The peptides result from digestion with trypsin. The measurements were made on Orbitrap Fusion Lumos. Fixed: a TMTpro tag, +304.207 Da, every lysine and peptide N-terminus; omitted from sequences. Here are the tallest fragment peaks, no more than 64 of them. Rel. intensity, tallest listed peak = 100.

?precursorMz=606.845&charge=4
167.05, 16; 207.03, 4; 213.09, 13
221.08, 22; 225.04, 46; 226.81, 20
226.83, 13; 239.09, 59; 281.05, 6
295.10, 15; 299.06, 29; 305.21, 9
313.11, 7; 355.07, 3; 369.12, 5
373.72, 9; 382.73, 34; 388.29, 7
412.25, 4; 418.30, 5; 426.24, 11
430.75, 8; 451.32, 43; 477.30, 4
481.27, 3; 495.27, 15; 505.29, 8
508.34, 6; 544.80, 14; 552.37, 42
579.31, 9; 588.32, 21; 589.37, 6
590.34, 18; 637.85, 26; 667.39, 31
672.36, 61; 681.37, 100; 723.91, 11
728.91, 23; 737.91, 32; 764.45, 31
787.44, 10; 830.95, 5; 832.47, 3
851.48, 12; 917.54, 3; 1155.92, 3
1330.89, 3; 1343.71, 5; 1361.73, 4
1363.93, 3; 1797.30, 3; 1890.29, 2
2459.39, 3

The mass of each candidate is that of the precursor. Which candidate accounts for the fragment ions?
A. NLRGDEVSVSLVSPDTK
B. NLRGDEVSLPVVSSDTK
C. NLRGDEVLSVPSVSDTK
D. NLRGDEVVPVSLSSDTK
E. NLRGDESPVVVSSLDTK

NLRGDEVSVSLVSPDTK, candidate A. Counting the matched b and y ions gives 17 for A, 7 for B, 6 for C, 6 for D and 5 for E.

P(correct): 98%
Peaks accounted for: 213.09 -> int PD | 305.21 -> intact tag | 373.72 -> y4-H2O++ | 382.73 -> y4++ | 426.24 -> y5++ | 430.75 -> b5++ | 451.32 -> y1 | 495.27 -> b6++ | 544.80 -> b7++ | 552.37 -> y2 | 579.31 -> b8-H2O++ | 588.32 -> b8++ | 637.85 -> b9++ | 667.39 -> y3 | 672.36 -> b10-H2O++ | 681.37 -> b10++ | 728.91 -> b11-H2O++ | 737.91 -> b11++ | 764.45 -> y4 | 787.44 -> b12++ | 830.95 -> b13++ | 851.48 -> y5 | 1343.71 -> b10-H2O | 1361.73 -> b10